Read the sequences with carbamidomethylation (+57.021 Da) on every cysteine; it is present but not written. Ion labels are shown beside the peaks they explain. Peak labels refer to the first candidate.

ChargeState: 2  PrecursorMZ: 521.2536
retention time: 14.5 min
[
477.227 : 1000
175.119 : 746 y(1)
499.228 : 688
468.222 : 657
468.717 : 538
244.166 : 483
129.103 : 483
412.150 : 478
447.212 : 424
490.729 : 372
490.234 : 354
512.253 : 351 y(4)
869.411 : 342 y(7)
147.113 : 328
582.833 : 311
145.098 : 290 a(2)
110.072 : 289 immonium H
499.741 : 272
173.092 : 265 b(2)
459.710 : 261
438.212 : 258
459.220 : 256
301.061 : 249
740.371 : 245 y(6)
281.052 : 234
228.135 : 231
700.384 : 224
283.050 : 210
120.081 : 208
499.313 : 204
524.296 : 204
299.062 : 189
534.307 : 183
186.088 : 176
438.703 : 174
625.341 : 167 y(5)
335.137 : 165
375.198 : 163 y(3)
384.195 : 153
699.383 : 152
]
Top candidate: TAEDLHEAR 0.99
PTMs: none; Monoisotopic mass: 1040.4887 Da; Precursor error: +3.8 ppm; Cleavages seen: 6 of 8; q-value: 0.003; Protein match: Plectin (PLEC, A0A3Q1MRS3); Protein positions: 3813-3821; Protein's organism: Bos taurus

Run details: Biological source: Bos taurus. Recorded for this sample: strain: Holstein; material: rumen epithelium. The enzyme used for digestion was trypsin. Spectra were recorded on Q Exactive HF using HCD fragmentation.